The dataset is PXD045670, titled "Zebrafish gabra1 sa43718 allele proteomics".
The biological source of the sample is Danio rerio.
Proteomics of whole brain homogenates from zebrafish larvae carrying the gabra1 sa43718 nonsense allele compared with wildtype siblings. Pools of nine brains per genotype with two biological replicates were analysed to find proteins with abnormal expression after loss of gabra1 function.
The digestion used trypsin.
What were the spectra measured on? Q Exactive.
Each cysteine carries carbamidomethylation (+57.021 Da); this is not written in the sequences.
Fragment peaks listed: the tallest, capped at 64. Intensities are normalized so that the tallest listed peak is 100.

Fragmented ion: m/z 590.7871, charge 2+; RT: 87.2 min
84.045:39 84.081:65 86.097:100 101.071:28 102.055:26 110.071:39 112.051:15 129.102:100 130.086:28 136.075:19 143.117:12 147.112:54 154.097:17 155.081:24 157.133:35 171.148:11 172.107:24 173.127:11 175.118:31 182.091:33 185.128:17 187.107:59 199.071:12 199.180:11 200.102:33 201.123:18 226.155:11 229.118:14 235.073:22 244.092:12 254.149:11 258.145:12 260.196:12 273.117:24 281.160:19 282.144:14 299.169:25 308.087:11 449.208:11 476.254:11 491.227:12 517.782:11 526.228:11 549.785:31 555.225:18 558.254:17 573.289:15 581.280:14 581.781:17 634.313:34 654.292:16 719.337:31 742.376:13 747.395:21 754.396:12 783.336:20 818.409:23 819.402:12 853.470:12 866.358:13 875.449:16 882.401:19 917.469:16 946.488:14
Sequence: M(ox)SAQLSAAETR (prob. 80%)
Precursor neutral mass: 1179.560 Da
Ions assigned:
mz,ion
175.118,y1
634.313,y6
747.395,y7
875.449,y8
946.488,y9
235.073,b2
581.781,precursor-H2O²⁺
84.045,imm(E-H2O)
86.097,imm(L/I)
101.071,imm(Q)
102.055,imm(E)